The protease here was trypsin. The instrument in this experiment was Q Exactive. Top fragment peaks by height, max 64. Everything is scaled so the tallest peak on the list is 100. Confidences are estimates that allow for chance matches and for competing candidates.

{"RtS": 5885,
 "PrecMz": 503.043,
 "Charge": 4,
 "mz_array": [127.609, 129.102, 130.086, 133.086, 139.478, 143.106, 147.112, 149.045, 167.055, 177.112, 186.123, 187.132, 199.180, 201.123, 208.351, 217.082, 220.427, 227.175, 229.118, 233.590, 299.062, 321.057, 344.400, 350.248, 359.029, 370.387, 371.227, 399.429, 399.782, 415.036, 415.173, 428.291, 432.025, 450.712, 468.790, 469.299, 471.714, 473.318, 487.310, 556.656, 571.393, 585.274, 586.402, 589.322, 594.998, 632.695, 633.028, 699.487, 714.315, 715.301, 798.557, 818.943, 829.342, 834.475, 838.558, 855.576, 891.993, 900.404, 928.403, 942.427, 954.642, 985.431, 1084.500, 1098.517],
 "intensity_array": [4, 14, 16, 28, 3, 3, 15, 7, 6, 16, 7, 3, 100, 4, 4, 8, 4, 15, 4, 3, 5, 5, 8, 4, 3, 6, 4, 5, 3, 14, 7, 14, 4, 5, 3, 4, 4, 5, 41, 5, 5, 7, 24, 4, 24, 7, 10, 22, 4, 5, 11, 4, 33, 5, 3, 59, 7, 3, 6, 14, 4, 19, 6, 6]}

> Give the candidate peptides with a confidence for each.
LLDEGRAGENVGVLLRGIK
Chance of being right: 99%
Runners-up: none

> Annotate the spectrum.
* 199.180 = a(2)
* 855.576 = y(8)
* 586.402 = y(5)
* 594.998 = y(17)(3+)
* 699.487 = y(6)
* 130.086 = y(1)-NH3
* 147.112 = y(1)
* 227.175 = b(2)
* 129.102 = y(1)-H2O
* 428.291 = y(8)(2+)
* 798.557 = y(7)
* 633.028 = y(18)(3+)+i
* 632.695 = y(18)(3+)
* 891.993 = y(17)(2+)
* 834.475 = y(16)(2+)
* 556.656 = y(16)(3+)
* 473.318 = y(4)
* 229.118 = internal LD
* 954.642 = y(9)
* 201.123 = internal LD-CO
* 350.248 = y(6)(2+)
* 838.558 = y(8)-NH3
* 399.782 = y(7)(2+)